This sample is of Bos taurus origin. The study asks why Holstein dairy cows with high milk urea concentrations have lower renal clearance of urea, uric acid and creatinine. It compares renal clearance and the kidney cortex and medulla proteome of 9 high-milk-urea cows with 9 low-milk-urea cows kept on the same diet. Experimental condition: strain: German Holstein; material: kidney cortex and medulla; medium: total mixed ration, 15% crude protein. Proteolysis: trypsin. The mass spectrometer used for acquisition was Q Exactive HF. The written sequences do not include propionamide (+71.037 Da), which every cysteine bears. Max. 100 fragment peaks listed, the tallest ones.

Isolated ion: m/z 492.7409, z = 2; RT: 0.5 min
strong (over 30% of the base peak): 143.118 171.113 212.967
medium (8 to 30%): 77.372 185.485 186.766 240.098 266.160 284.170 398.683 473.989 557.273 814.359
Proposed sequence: AVEQASDHK - strong
Chemical formula: C40H65N13O16
Bond coverage: 3 of 8
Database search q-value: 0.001
From protein: Dipeptidase 1 (DPEP1, Q3SZM7)
Position in protein: 352-360
Observed mass: 983.467 Da
Stretches of unproven order: A1-V2, E3-Q4, A5-D7, H8-K9
Assigned peaks: 284.17 = y_2 | 557.27 = y_5 | 814.36 = y_7 | 171.11 = b_2 | 266.16 = y_2-H2O | 398.68 = y_7-H2O++ | 143.12 = a_2